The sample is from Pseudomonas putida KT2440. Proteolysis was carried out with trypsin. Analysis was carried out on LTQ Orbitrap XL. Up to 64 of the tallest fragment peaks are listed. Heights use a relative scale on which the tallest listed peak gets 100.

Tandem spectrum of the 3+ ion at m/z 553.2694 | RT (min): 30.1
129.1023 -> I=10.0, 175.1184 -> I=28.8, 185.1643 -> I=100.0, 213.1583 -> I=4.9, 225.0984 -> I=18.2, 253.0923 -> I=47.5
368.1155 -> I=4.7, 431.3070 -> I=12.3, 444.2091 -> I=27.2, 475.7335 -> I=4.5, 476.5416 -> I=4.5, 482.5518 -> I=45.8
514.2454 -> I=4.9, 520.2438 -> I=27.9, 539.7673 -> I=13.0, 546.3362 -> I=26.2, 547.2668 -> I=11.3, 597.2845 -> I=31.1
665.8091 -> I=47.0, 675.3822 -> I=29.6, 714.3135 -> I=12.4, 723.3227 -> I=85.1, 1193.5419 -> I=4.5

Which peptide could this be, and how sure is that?
VIDHDGAGSMEDKKR 99%

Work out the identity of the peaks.
  185.1643 a2
  723.3227 y13^2
  253.0923 int DH
  665.8091 y12^2
  482.5518 y13^3
  597.2845 y11^2
  675.3822 y5
  175.1184 y1
  520.2438 y14^3
  444.2091 y12^3
  546.3362 y4
  225.0984 int DH-CO
  539.7673 y10^2
  714.3135 y13-H2O^2
  431.3070 y3
  547.2668 p-H2O^3
  213.1583 b2
  368.1155 int DHD
  475.7335 y8^2
  1193.5419 y11